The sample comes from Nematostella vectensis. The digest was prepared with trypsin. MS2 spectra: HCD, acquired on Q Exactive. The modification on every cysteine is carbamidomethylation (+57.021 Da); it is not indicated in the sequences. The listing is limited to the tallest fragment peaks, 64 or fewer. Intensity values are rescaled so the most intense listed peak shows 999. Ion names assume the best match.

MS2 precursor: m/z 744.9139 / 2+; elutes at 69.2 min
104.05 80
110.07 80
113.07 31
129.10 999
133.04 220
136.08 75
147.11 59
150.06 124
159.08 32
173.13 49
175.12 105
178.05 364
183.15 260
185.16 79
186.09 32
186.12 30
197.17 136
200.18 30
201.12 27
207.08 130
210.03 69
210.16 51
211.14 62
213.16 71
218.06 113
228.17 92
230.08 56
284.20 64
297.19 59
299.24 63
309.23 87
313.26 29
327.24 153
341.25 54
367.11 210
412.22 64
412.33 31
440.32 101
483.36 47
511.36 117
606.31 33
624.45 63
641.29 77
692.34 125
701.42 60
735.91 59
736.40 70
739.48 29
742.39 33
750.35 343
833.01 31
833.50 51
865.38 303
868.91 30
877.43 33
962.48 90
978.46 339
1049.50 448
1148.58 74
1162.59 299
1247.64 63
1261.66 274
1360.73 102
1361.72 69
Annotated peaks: y1 = 175.12 | y5 = 606.31 | y7 = 750.35 | y8 = 865.38 | y9 = 978.46 | y10 = 1049.50 | y11 = 1162.59 | y12 = 1261.66 | y13 = 1360.73 | b2 = 228.17 | b3 = 327.24 | b4 = 440.32 | b5 = 511.36 | b6 = 624.45 | b7 = 739.48 | b2-H2O = 210.16 | b2-NH3 = 211.14 | b3-H2O = 309.23 | a2 = 200.18 | a3 = 299.24 | a4 = 412.33 | a5 = 483.36 | p-H2O²⁺ = 735.91 | p-NH3²⁺ = 736.40 | internal VL-CO = 185.16 | internal VL = 213.16 | internal VLA = 284.20 | Imm-M = 104.05
Proposed sequence: KVVLALDGSVNSMR
Posterior probability: 0.99
Elemental formula: C63H113N19O20S
Precursor mass error: +0.2 ppm
Order not fixed by the main ion series: G8-S9, V10-M13